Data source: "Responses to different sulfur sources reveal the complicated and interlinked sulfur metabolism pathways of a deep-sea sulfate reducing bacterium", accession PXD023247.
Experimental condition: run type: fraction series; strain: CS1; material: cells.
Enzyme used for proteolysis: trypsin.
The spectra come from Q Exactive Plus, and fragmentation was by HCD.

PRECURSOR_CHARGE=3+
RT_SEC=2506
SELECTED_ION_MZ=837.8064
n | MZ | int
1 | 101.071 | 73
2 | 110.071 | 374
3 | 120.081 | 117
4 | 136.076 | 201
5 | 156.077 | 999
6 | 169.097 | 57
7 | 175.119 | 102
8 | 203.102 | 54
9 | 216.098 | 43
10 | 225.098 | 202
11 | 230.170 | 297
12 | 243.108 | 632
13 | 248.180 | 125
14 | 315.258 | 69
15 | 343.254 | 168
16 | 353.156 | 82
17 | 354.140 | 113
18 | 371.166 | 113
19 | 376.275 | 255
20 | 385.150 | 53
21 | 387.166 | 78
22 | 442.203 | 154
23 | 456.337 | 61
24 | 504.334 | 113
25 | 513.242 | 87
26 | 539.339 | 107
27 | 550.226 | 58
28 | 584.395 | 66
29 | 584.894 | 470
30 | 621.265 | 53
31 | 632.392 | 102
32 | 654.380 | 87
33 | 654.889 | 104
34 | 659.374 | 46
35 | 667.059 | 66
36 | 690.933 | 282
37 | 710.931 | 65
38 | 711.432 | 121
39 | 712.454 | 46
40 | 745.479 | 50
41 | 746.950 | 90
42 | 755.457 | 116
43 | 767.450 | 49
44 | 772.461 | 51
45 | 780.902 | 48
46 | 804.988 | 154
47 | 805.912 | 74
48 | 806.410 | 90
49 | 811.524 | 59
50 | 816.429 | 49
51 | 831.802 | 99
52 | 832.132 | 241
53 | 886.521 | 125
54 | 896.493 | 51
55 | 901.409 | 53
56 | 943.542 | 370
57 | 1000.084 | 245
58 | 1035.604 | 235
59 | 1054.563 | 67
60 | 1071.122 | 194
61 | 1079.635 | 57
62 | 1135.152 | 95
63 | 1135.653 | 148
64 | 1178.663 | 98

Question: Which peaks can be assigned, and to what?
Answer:
| m/z | ion |
|---|---|
| 156.077 | y1+ |
| 243.108 | y2+ |
| 584.894 | b6++ |
| 110.071 | imm(H) |
| 943.542 | b12++ |
| 230.170 | tag ion |
| 690.933 | b8++ |
| 1000.084 | b13++ |
| 832.132 | parent-NH3+++ |
| 1035.604 | b14++ |
| 225.098 | y2-H2O+ |
| 136.076 | imm(Y) |
| 1071.122 | b15++ |
| 343.254 | b1+ |
| 442.203 | y4+ |
| 804.988 | b10++ |
| 1135.653 | b16++ iso1 |
| 886.521 | b11++ |
| 755.457 | b9++ |
| 354.140 | y3-NH3+ |
| 371.166 | y3+ |
| 831.802 | parent-H2O+++ |
| 1178.663 | b17++ |
| 1135.152 | b16++ |
| 513.242 | y5+ |
| 353.156 | y3-H2O+ |
| 101.071 | imm(Q) |
| 315.258 | a1+ |
| 584.395 | b3+ |
| 456.337 | b2+ |
| 811.524 | b5+ |
| 712.454 | b4+ |
| 216.098 | internal QS |

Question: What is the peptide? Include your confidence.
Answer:
#1 [TMT6plex]-IIQQVK[TMT6plex]PDEVYNLAAQSH - 99%

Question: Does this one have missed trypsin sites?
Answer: The peptide contains none.

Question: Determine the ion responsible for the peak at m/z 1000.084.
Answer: At m/z 1000.084 the ion is b13++, which denotes the first 13 residues (IIQQVKPDEVYNL), charge 2+.

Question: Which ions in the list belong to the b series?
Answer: b1, b2, b3, b4, b5, b6, b8, b9, b10, b11, b12, b13, b14, b15, b16 and b17.